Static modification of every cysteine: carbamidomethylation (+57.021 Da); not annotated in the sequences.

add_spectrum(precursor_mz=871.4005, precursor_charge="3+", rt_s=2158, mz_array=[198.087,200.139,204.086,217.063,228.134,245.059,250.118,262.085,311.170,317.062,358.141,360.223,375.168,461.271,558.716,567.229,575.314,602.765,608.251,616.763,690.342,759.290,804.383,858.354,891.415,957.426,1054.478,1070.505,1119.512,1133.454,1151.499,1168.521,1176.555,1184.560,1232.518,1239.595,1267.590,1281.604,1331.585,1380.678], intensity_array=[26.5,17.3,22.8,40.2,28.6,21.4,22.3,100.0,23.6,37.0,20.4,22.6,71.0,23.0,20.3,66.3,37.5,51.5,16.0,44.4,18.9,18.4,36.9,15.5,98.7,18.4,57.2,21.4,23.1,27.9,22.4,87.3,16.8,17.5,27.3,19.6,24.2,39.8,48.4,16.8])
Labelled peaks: {"198.087": "b2-CH4SO", "200.139": "int. NL-CO", "228.134": "int. NL", "245.059": "b2-NH3", "262.085": "b2", "311.170": "b3-CH4SO", "358.141": "b3-NH3", "360.223": "y3", "375.168": "b3", "461.271": "y4", "558.716": "b9-NH3^2", "567.229": "b9^2", "575.314": "y5", "608.251": "b10-NH3^2", "616.763": "b10^2", "690.342": "y6", "804.383": "y7", "891.415": "y8", "1054.478": "y9", "1119.512": "y19^2", "1133.454": "b9", "1151.499": "y10-NH3", "1168.521": "y10", "1232.518": "b10", "1267.590": "b11-CH4SO", "1281.604": "y11", "1331.585": "b11", "1380.678": "y12"}
What it could be:
1. M[Oxidation]NLEENDRDVVINYSNDNTNVK [99%]
Calculated mass: 2611.1820 Da
Error: -0.9 ppm
Cleavages seen: 13 of 21
Precursor neutral mass: 2611.180 Da
Order not fixed by the main ion series: M1-N2, E4-D9, N20-K22

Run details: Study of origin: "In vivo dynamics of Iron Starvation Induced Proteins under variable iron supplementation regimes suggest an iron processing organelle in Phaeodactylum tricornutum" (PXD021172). Source species: Phaeodactylum tricornutum. Experimental condition: material: cells. Digest: trypsin. Spectra were acquired on Q Exactive Plus.